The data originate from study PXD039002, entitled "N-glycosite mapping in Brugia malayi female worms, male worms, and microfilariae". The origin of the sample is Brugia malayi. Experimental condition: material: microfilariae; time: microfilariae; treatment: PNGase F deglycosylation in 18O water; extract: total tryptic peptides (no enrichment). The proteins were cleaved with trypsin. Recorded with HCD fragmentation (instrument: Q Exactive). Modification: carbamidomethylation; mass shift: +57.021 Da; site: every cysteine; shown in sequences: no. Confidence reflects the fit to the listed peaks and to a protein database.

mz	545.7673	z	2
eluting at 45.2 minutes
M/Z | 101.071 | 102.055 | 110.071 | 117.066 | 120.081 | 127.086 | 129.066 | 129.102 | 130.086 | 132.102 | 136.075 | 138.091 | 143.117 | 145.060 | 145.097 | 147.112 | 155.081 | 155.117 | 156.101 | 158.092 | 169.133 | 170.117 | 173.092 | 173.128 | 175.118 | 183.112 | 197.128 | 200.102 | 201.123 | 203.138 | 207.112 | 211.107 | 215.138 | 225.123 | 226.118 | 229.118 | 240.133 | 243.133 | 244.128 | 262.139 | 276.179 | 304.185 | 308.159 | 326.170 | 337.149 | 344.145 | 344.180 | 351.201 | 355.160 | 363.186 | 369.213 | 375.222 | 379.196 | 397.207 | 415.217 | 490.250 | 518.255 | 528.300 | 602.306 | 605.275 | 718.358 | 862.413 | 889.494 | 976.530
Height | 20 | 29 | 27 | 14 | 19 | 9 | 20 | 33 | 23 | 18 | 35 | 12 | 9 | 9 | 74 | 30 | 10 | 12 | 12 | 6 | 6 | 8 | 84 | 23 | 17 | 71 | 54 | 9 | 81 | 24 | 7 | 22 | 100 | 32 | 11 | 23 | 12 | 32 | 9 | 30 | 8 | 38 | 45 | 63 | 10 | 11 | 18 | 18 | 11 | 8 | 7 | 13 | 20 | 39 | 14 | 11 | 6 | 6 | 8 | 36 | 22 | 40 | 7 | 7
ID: EVGSIDDLDK
Estimated confidence: very strong
Lower-ranked matches: none found
Modifications: none
Molecular formula: C45H75N11O20
Monoisotopic mass: 1089.5190 Da
Intensity explained: 28%
Cleavages seen: 7 of 9
Source protein: Bm1694, isoform a (bma-sart-3, A0A0J9XU65)
Residues: 481-490
Order not shown by the fragments: E1-V2, G3-S4
Interpreted peaks:
102.055  a1
129.102  y1-H2O
130.086  y1-NH3
147.112  y1
201.123  a2
211.107  b2-H2O
229.118  b2
244.128  y2-H2O
262.139  y2
344.145  internal-IDD
355.160  b4-H2O
375.222  y3
490.250  y4
605.275  y5
718.358  y6
862.413  y8